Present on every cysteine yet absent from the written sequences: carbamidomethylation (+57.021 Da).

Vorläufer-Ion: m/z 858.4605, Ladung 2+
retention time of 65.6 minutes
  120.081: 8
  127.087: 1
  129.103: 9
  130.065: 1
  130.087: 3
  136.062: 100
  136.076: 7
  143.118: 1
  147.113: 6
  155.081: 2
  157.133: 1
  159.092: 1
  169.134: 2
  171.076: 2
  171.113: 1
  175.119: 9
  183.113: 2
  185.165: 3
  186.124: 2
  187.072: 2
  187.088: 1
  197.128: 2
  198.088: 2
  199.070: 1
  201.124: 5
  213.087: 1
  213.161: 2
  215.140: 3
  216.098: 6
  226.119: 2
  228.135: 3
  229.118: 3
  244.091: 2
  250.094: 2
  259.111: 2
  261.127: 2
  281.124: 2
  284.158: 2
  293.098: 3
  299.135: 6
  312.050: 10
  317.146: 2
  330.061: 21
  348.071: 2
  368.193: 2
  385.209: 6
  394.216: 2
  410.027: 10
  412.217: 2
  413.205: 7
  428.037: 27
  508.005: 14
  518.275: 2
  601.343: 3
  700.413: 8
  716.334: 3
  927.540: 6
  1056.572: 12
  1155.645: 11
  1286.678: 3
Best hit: QSTLMVENLVQNLAR
Confidence: 99%
Close rivals: -
Elemental formula: C72H126N22O24S | Error: +1.7 ppm | Cleavages seen: 9 of 14 | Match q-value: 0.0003 | Protein's organism: Klebsiella pneumoniae | Precursor neutral mass: 1714.906 Da
Ions assigned:
  120.081: 8 <unknown>
  127.087: 1 <unknown>
  129.103: 9 <unknown>
  130.065: 1 <unknown>
  130.087: 3 <unknown>
  136.062: 100 <unknown>
  136.076: 7 <unknown>
  143.118: 1 <unknown>
  147.113: 6 <unknown>
  155.081: 2 <unknown>
  157.133: 1 <unknown>
  159.092: 1 <unknown>
  169.134: 2 <unknown>
  171.076: 2 <unknown>
  171.113: 1 <unknown>
  175.119: 9 <y1>
  183.113: 2 <unknown>
  185.165: 3 <unknown>
  186.124: 2 <unknown>
  187.072: 2 <unknown>
  187.088: 1 <unknown>
  197.128: 2 <unknown>
  198.088: 2 <b2-H2O>
  199.070: 1 <b2-NH3>
  201.124: 5 <unknown>
  213.087: 1 <unknown>
  213.161: 2 <unknown>
  215.140: 3 <unknown>
  216.098: 6 <b2>
  226.119: 2 <unknown>
  228.135: 3 <unknown>
  229.118: 3 <unknown>
  244.091: 2 <unknown>
  250.094: 2 <unknown>
  259.111: 2 <unknown>
  261.127: 2 <unknown>
  281.124: 2 <unknown>
  284.158: 2 <unknown>
  293.098: 3 <unknown>
  299.135: 6 <b3-H2O>
  312.050: 10 <unknown>
  317.146: 2 <b3>
  330.061: 21 <unknown>
  348.071: 2 <unknown>
  368.193: 2 <unknown>
  385.209: 6 <unknown>
  394.216: 2 <unknown>
  410.027: 10 <unknown>
  412.217: 2 <b4-H2O>
  413.205: 7 <b4-NH3>
  428.037: 27 <unknown>
  508.005: 14 <unknown>
  518.275: 2 <unknown>
  601.343: 3 <y5>
  700.413: 8 <y6>
  716.334: 3 <unknown>
  927.540: 6 <y8>
  1056.572: 12 <y9>
  1155.645: 11 <y10>
  1286.678: 3 <y11>

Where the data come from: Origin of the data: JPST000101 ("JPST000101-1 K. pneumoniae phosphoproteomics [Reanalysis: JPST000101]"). The sample material stems from Klebsiella pneumoniae. Sample details: extract: phosphopeptide enrichment. enzyme=trypsin. The instrument was TripleTOF 5600.